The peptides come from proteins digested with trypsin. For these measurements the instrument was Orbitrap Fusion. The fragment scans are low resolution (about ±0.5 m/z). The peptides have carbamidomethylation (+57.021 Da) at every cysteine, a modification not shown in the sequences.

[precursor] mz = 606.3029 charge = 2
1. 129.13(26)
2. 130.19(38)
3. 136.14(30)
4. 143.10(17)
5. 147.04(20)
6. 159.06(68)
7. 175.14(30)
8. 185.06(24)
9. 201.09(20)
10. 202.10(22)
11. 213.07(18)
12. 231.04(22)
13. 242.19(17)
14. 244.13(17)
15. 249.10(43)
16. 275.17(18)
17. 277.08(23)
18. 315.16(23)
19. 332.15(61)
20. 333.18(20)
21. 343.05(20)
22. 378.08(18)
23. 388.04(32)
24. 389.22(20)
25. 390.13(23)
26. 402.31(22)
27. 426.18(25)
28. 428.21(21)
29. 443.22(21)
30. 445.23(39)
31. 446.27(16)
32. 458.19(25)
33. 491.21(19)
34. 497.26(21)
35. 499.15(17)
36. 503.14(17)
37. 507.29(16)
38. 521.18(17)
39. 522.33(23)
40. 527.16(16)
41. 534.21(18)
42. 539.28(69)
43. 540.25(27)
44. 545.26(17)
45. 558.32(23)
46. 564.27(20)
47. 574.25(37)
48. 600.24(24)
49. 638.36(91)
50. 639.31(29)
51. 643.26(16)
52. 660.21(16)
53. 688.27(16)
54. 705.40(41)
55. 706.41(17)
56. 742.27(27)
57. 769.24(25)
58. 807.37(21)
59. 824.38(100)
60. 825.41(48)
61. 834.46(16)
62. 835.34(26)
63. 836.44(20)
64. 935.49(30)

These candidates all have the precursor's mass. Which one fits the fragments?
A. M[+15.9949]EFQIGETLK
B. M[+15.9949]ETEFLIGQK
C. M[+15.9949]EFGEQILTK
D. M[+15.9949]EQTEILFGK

The answer is B. Tally of matched b and y ions: 4 for A, 11 for B, 3 for C and 5 for D.

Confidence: near certain, 99%
Peak annotations: 129.13 [y(1)-H2O], 147.04 [y(1)], 249.10 [a(2)], 275.17 [y(2)], 277.08 [b(2)], 315.16 [y(3)-NH3], 332.15 [y(3)], 378.08 [b(3)], 428.21 [y(4)-NH3], 445.23 [y(4)], 507.29 [b(4)], 558.32 [y(5)], 705.40 [y(6)], 706.41 [y(6) isotope], 834.46 [y(7)], 935.49 [y(8)]